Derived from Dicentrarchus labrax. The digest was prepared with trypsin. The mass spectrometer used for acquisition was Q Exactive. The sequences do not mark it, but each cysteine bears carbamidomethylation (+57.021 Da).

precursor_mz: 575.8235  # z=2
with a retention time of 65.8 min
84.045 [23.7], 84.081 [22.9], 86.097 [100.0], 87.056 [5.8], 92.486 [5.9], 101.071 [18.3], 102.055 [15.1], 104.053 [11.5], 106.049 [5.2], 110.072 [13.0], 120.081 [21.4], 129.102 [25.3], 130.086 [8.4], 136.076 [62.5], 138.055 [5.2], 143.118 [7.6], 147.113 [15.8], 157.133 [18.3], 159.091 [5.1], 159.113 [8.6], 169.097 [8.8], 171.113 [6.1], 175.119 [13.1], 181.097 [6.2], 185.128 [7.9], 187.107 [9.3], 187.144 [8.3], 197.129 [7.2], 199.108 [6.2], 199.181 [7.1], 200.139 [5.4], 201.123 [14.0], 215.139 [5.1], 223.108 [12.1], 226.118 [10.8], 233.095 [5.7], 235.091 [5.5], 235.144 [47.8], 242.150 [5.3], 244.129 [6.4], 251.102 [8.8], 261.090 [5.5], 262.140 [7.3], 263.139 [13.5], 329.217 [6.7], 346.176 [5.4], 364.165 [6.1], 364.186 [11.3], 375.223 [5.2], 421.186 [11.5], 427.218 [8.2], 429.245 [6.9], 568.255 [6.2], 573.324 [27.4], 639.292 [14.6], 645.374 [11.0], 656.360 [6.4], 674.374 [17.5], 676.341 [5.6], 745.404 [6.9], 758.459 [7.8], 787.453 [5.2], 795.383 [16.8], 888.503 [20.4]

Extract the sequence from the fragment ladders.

The precursor appears at m/z 575.8235 with charge 2+; its neutral mass is 1149.632 Da.

y series, read from the C-terminus, beginning at water plus a proton (19.018):
y1 147.113: +128.095 = K
y2 262.140: +115.027 = D
y3 375.223: +113.083 = L/I
y5 573.324: +198.101 = maybe P + T; order not shown
y6 674.374: +101.050 = T
y7 787.453: +113.079 = L/I
y8 888.503: +101.050 = T
Last y ion to whole peptide (MH+): 262.14 = maybe V + Y; order not shown

b series (read from the N-terminus; start 1.007, a proton):
b2 263.139: +262.132 = maybe V + Y; order not shown
b3 364.186: +101.047 = T

What the steps support is [262.132]TLT[198.101]LDK; they leave the rest open. L = Leu or Ile.

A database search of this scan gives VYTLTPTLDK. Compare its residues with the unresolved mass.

262.132 Da is VY, whose residues add up to 262.132.
198.101 Da is PT, whose residues add up to 198.100.
Whole peptide: calculated 1149.628 Da, measured 1149.632.

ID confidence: confident, 99%
Interpreted peaks:
| m/z | ion |
|---|---|
| 86.097 | imm L/I |
| 136.076 | imm Y |
| 235.144 | a2 |
| 573.324 | y5 |
| 129.102 | y1-H2O |
| 84.081 | imm K-NH3 |
| 888.503 | y8 |
| 674.374 | y6 |
| 147.113 | y1 |
| 263.139 | b2 |
| 364.186 | b3 |
| 130.086 | y1-NH3 |
| 187.144 | internal TL-CO |
| 427.218 | internal PTLD |
| 262.140 | y2 |
| 197.129 | internal TL-H2O |
| 244.129 | y2-H2O |
| 656.360 | y6-H2O |
| 199.108 | internal TP |
| 181.097 | internal TP-H2O |
| 171.113 | internal TP-CO |
| 346.176 | b3-H2O |
| 375.223 | y3 |
| 787.453 | y7 |
| 215.139 | internal TL |